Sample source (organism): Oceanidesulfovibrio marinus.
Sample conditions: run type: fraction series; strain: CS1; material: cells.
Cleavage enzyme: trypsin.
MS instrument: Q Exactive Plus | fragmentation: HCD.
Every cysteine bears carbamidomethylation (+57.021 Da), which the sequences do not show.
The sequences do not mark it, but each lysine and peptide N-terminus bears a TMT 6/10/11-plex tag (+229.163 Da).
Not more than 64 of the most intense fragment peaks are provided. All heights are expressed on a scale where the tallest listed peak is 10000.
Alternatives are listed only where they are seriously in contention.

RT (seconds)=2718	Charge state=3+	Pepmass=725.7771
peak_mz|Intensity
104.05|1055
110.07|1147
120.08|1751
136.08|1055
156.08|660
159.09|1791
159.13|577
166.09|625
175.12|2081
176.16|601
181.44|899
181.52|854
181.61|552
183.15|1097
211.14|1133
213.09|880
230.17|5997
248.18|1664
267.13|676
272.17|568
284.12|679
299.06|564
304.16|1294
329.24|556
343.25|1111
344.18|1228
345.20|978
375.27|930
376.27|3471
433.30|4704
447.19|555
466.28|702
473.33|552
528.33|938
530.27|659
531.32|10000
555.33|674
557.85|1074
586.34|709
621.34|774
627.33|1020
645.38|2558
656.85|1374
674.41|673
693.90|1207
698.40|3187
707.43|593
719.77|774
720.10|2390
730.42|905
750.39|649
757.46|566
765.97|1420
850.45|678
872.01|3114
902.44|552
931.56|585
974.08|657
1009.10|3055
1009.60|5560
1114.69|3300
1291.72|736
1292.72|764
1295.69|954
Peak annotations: 376.27 -> y1 +K; 433.30 -> y2 +G; 645.38 -> y4 +PD; 531.32 -> y7++ +FLR; 730.42 -> y11++; 1114.69 -> b6; 557.85 -> b6++; 765.97 -> b9++ +FLR; 872.01 -> b11++ +PD; 757.46 -> b9-NH3++; 719.77 -> p-H2O+++; 720.10 -> p-NH3+++; 120.08 -> F immonium; 230.17 -> tag ion
Call: KEGILDFLRPDGK
How sure: very likely
Mods: only the fixed ones; Share of listed intensity explained: 44%; Source protein: S-adenosylmethionine synthase (metK, A0A6P1ZJX8); Location: 158-170; Neutral mass: 2174.309 Da; Order not shown by the fragments: K1-E2, G3-D6, F7-R9, P10-D11